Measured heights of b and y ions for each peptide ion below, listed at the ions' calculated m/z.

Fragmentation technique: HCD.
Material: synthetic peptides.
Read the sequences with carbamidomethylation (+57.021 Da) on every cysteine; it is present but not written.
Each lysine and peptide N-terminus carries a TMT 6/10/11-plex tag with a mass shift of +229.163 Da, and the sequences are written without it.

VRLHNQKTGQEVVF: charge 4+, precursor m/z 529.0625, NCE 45
166.086 (rel. 100) y1
243.174 (rel. 10) b2^2
265.155 (rel. 19) y2
283.847 (rel. 1) b5^3
299.716 (rel. 1) b3^2
326.533 (rel. 3) b6^3
329.239 (rel. 4) b1
368.245 (rel. 10) b4^2
425.266 (rel. 13) b5^2
445.619 (rel. 14) b7^3
479.301 (rel. 9) b8^3
485.340 (rel. 4) b2
489.296 (rel. 11) b6^2
498.309 (rel. 46) b9^3
540.995 (rel. 81) b10^3
584.009 (rel. 80) b11^3
617.032 (rel. 4) b12^3
667.925 (rel. 3) b7^2
718.449 (rel. 6) b8^2
735.483 (rel. 3) b4
746.959 (rel. 6) b9^2
810.989 (rel. 8) b10^2
849.526 (rel. 1) b5
875.510 (rel. 9) b11^2
977.584 (rel. 1) b6

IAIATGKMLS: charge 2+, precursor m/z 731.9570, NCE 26
343.254 (rel. 36) b1
414.291 (rel. 30) b2
527.375 (rel. 25) b3
557.373 (rel. 19) b7^2
598.413 (rel. 18) b4
622.894 (rel. 45) b8^2
679.436 (rel. 100) b9^2
699.460 (rel. 37) b5
764.454 (rel. 13) y5
865.501 (rel. 17) y6
936.539 (rel. 53) y7
1049.623 (rel. 36) y8
1120.660 (rel. 63) y9

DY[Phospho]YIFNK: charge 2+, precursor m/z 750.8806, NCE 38
345.197 (rel. 80) b1
376.276 (rel. 80) y1
490.319 (rel. 73) y2
588.227 (rel. 49) b2
637.387 (rel. 100) y3
750.471 (rel. 26) y4
864.374 (rel. 77) b4
913.534 (rel. 22) y5
1011.443 (rel. 31) b5
1125.486 (rel. 29) b6
1156.564 (rel. 14) y6

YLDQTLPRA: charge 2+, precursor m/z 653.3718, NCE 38
246.156 (rel. 3) y2
343.209 (rel. 37) y3
393.234 (rel. 55) b1
456.293 (rel. 12) y4
506.318 (rel. 21) b2
557.341 (rel. 8) y5
608.848 (rel. 17) b8^2
621.345 (rel. 100) b3
685.399 (rel. 79) y6
749.403 (rel. 22) b4
800.426 (rel. 12) y7
850.451 (rel. 33) b5
913.510 (rel. 15) y8
963.535 (rel. 15) b6
1060.588 (rel. 3) b7

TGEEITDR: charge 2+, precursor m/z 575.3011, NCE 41
175.119 (rel. 100) y1
290.146 (rel. 6) y2
331.218 (rel. 9) b1
388.239 (rel. 6) b2
391.194 (rel. 6) y3
504.278 (rel. 17) y4
517.282 (rel. 27) b3
633.320 (rel. 13) y5
646.325 (rel. 74) b4
759.409 (rel. 19) b5
762.363 (rel. 3) y6
819.384 (rel. 13) y7
860.456 (rel. 5) b6
975.483 (rel. 24) b7

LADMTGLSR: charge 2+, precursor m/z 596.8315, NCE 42
175.119 (rel. 100) y1
262.151 (rel. 10) y2
343.254 (rel. 32) b1
414.291 (rel. 18) b2
432.257 (rel. 12) y4
529.318 (rel. 95) b3
533.304 (rel. 7) y5
660.359 (rel. 20) b4
664.345 (rel. 83) y6
761.406 (rel. 23) b5
779.372 (rel. 10) y7
818.428 (rel. 44) b6
850.409 (rel. 20) y8
931.512 (rel. 6) b7

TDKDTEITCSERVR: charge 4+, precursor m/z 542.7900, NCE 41
175.119 (rel. 40) y1
215.648 (rel. 19) y3^2
274.187 (rel. 8) y2
323.685 (rel. 3) y5^2
331.218 (rel. 2) b1
402.255 (rel. 13) b3^2
403.701 (rel. 3) y6^2
430.288 (rel. 2) y3
446.245 (rel. 17) b2
454.224 (rel. 7) y7^2
459.768 (rel. 44) b4^2
510.292 (rel. 24) b5^2
510.766 (rel. 14) y8^2
574.814 (rel. 100) b6^2
574.972 (rel. 17) y12^3
613.314 (rel. 6) y13^3
625.812 (rel. 29) y10^2
631.356 (rel. 19) b7^2
632.324 (rel. 6) b12^3
646.363 (rel. 6) y5
665.347 (rel. 21) b13^3
681.879 (rel. 3) b8^2
806.394 (rel. 6) y6
907.441 (rel. 8) y7

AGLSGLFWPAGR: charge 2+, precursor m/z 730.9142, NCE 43
175.119 (rel. 55) y1
232.140 (rel. 11) y2
301.207 (rel. 31) b1
303.178 (rel. 6) y3
358.229 (rel. 42) b2
400.230 (rel. 52) y4
471.313 (rel. 28) b3
558.345 (rel. 18) b4
586.310 (rel. 16) y5
615.366 (rel. 71) b5
728.450 (rel. 100) b6
733.378 (rel. 14) y6
846.462 (rel. 4) y7
875.519 (rel. 63) b7
903.484 (rel. 13) y8
990.516 (rel. 16) y9
1061.598 (rel. 4) b8
1103.600 (rel. 4) y10
1160.621 (rel. 20) y11
1286.709 (rel. 7) b11

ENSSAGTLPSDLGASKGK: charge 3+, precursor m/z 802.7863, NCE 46
359.213 (rel. 73) b1
376.276 (rel. 30) y1
395.781 (rel. 5) y3^2
433.297 (rel. 58) y2
439.297 (rel. 11) y4^2
473.256 (rel. 45) b2
474.816 (rel. 8) y5^2
503.326 (rel. 20) y6^2
559.869 (rel. 32) y7^2
560.288 (rel. 54) b3
647.320 (rel. 86) b4
709.424 (rel. 16) y10^2
718.357 (rel. 52) b5
775.378 (rel. 100) b6
790.555 (rel. 10) y3
876.426 (rel. 78) b7
877.587 (rel. 17) y4
948.624 (rel. 6) y5
989.510 (rel. 20) b8
1005.646 (rel. 18) y6
1118.730 (rel. 11) y7
1417.842 (rel. 10) y10

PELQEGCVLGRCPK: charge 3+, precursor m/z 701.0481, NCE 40
237.168 (rel. 4) y2^2
327.223 (rel. 4) b1
376.276 (rel. 51) y1
395.234 (rel. 2) y4^2
423.745 (rel. 6) y5^2
456.266 (rel. 82) b2
473.328 (rel. 100) y2
480.287 (rel. 5) y6^2
529.821 (rel. 4) y7^2
569.350 (rel. 50) b3
609.836 (rel. 3) y8^2
633.359 (rel. 37) y3
638.347 (rel. 26) y9^2
697.408 (rel. 49) b4
702.868 (rel. 6) y10^2
734.893 (rel. 9) b11^2
766.897 (rel. 11) y11^2
789.460 (rel. 6) y4
823.439 (rel. 21) y12^2
826.451 (rel. 32) b5
846.482 (rel. 18) y5
883.472 (rel. 37) b6
887.961 (rel. 5) y13^2
959.566 (rel. 13) y6
1043.503 (rel. 40) b7
1058.634 (rel. 6) y7
1142.571 (rel. 16) b8
1218.665 (rel. 6) y8
1255.655 (rel. 8) b9
1275.686 (rel. 18) y9
1312.677 (rel. 6) b10
1404.729 (rel. 15) y10
1532.787 (rel. 8) y11
1645.872 (rel. 5) y12
1774.914 (rel. 6) y13